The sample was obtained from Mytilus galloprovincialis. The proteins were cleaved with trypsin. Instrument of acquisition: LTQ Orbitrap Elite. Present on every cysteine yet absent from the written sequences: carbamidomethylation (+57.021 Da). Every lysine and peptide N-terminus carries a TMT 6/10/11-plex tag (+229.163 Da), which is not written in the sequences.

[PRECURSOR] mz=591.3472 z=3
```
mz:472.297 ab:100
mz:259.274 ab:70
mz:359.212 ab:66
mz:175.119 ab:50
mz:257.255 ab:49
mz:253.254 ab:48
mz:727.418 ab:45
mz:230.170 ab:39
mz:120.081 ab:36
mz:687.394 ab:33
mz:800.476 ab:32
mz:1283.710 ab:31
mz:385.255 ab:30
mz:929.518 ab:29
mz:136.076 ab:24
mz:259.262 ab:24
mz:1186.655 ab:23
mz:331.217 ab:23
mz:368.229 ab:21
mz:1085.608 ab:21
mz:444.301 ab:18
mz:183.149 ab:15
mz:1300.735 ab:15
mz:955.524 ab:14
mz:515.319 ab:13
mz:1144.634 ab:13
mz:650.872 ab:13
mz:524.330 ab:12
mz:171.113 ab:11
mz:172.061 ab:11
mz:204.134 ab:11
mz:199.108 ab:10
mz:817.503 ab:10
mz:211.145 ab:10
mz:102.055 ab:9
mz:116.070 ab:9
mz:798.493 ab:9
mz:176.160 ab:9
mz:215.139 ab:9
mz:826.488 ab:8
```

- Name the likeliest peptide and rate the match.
  ELPTGVELYRPIR
Confidence: secure
Other contenders: none

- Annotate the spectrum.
  102.055 [immonium E]; 136.076 [immonium Y]; 171.113 [internal PT-CO]; 175.119 [y1]; 183.149 [internal LP-CO]; 199.108 [internal PT]; 211.145 [internal LP]; 230.170 [whole tag]; 331.217 [a1]; 359.212 [b1]; 368.229 [y3-NH3]; 385.255 [y3]; 444.301 [a2]; 472.297 [b2]; 524.330 [y4-NH3]; 650.872 [y11²⁺]; 687.394 [y5-NH3]; 727.418 [b5]; 798.493 [a6]; 800.476 [y6-NH3]; 817.503 [y6]; 826.488 [b6]; 929.518 [y7-NH3]; 955.524 [b7]; 1085.608 [y9-NH3]; 1186.655 [y10-NH3]; 1283.710 [y11-NH3]; 1300.735 [y11]

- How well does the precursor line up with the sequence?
  The calculated m/z equals 591.3471; accordingly, the error equals +0.1 ppm.

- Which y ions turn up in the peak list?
  y1, y3, y6 and y11.